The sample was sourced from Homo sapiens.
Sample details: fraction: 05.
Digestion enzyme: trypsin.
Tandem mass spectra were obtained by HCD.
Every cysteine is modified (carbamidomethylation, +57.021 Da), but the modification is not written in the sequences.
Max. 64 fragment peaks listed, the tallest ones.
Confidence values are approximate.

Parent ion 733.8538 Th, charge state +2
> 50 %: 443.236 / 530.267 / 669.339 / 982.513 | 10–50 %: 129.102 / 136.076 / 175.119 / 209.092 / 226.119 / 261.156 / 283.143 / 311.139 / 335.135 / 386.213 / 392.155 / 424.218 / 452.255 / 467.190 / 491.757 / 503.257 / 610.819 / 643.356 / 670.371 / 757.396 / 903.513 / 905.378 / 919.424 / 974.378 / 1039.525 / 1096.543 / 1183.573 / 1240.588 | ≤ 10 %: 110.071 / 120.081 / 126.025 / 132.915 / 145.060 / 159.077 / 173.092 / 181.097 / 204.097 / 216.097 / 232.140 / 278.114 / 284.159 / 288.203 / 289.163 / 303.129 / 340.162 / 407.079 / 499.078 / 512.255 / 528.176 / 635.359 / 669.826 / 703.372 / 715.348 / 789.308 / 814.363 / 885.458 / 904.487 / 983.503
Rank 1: EPGSGGPQNLSGPGGR (very high, 99%)
Mods: none
Molecular formula: C59H95N21O23
Precursor mass error: +1.4 ppm
Backbone bonds with an ion: 15 of 15
Protein: Nonsense-mediated mRNA decay factor SMG9 (SMG9, Q9H0W8)
Species: Homo sapiens
Precursor neutral mass: 1465.693 Da
Residues whose order the peaks leave open: none
Explained peaks: [(145.060, "int GS"), (175.119, "y1"), (209.092, "b2-H2O"), (226.119, "int PQ"), (232.140, "y2"), (283.143, "int GPQ"), (289.163, "y3"), (340.162, "int PQN"), (386.213, "y4"), (443.236, "y5"), (467.190, "b6-H2O"), (491.757, "y10^2+"), (512.255, "y6-H2O"), (530.267, "y6"), (643.356, "y7"), (669.339, "y15^2+"), (757.396, "y8"), (885.458, "y9"), (919.424, "b10-H2O"), (982.513, "y10"), (1039.525, "y11"), (1096.543, "y12"), (1183.573, "y13"), (1240.588, "y14")]